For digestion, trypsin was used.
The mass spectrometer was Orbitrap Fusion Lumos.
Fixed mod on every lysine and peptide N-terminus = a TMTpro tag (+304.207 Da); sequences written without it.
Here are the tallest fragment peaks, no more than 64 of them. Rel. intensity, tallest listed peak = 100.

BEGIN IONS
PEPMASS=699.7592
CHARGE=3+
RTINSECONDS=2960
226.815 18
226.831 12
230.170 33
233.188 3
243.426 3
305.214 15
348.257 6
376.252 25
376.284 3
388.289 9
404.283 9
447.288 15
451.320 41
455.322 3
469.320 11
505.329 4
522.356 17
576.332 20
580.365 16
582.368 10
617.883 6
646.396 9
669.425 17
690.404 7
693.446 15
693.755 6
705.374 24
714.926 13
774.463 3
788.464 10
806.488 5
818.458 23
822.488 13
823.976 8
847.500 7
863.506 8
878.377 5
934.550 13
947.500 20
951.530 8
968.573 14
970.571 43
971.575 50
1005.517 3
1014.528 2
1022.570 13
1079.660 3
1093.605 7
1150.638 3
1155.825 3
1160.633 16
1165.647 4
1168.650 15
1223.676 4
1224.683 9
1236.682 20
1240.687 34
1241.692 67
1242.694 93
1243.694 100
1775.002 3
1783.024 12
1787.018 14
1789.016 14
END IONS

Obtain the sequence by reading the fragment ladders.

Given a precursor m/z of 699.7592 and a charge of 3+, the neutral mass equals 2096.256 Da.

y fragments, read from the C-terminus, starting with one water and one proton (19.018):
y1 451.320: +432.302 = K(+304.21)
y2 522.356: +71.036 = A
y3 669.425: +147.069 = F
y4 806.488: +137.063 = H
y5 863.506: +57.018 = G
y6 934.550: +71.044 = A
y8 1160.633: +226.083 = possibly E + P
Last y ion to whole peptide (MH+): 936.63 = residues left unassigned

b ladder, starting at 1.007 for a proton, read from the N-terminus:
b1 404.283: +403.276 = V with the terminal +304.21
b2 505.329: +101.046 = T

Given the precursor mass, the b ion at 505.329 and the y ion at 1160.633 break bonds that are 432.31 apart: K(+304.21)

Sequence with mass gaps: VTK[226.083]AGHFAK.

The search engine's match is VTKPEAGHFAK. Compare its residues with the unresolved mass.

PE weighs 226.095, for the gap of 226.083.
Peptide mass: 2096.256 Da (calculated).

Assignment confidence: almost certain, 99%
Annotation:
305.214 whole tag
376.284 a1
404.283 b1
451.320 y1
469.320 b3++
505.329 b2
522.356 y2
582.368 b5++
617.883 b6++
646.396 b7++
669.425 y3
693.755 precursor-H2O+++
714.926 b8++
788.464 b9++
806.488 y4
823.976 b10++
847.500 y10++
863.506 y5
934.550 y6
1160.633 y8
Probable co-eluting peptide: AAEELEK, 2+, precursor 699.41. Ions: b2 447.288, b3 576.332, y2 580.365, y3 693.446, b4 705.374, b5 818.458, y4 822.488, b6 947.500, y5 951.530, y6 1022.570